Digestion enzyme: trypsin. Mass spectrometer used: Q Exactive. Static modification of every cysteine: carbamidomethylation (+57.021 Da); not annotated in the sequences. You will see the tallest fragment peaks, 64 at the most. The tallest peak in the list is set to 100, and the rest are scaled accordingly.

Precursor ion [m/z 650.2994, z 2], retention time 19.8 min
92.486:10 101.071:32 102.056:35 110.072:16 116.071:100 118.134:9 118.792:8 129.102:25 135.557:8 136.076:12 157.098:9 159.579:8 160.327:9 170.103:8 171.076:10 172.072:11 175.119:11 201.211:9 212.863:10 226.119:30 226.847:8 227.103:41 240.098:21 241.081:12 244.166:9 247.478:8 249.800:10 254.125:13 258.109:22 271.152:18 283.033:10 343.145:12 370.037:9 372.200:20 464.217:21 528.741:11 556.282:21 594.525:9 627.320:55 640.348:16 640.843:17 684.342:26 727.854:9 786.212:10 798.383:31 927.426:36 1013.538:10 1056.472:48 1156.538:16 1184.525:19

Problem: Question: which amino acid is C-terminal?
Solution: Proline (P)

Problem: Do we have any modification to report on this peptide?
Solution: No modifications to list.

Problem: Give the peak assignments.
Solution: imm(Q) 101.07, imm(E) 102.06, y1 116.07, internal GN 172.07, y2-H2O 226.12, y2-NH3 227.10, internal EQ-H2O 240.10, b2-NH3 254.13, internal EQ 258.11, b2 271.15, b3 372.20, b9++ 464.22, b10++ 528.74, b5 556.28, b6 627.32, b7 684.34, b8 798.38, b9 927.43, b10 1056.47, a11 1156.54, b11 1184.53

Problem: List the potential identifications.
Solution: NRTPSAGNEEQP
ID confidence: 99%
Alternatives: nothing close

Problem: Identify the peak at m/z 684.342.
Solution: It is b7 at m/z 684.342: the first 7 residues (NRTPSAG), charge 1+.

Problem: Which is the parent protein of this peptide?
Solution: Small glutamine-rich tetratricopeptide repeat-containing protein alpha (SGTA, A0A671UIG8), residues 363 to 374.